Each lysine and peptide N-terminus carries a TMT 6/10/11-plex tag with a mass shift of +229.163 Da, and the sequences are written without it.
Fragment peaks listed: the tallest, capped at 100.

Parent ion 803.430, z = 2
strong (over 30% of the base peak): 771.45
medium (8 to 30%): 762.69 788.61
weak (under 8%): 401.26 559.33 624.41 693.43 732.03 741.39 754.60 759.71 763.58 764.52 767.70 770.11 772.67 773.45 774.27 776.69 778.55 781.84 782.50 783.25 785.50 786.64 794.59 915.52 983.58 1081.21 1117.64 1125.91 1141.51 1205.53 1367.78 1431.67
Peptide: EAEREVM(+15.99)DLLR - 0.90
PTMs: oxidation on M7; Calculated monoisotopic mass: 1604.8395 Da; Explained intensity: 16%; Backbone bonds with an ion: 4 of 10; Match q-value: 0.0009; Protein: Laminin subunit gamma-1 (LAMC1, P11047); Protein positions: 1077-1087; Order taken from the database: A2-E3, R4-E5, V6-D8, L9-R11
Marked peaks: y3 at 401.26, y6 at 762.69, y10^2 at 624.41, b3 at 559.33, b8 at 1205.53, precursor-H2O^2 at 794.59, y6 M+1 at 763.58

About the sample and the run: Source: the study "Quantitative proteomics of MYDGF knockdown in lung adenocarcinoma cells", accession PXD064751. Sample origin: Homo sapiens. Digestion: trypsin. These are CID spectra acquired on Orbitrap Fusion Lumos. The fragment scans are low resolution (about ±0.5 m/z).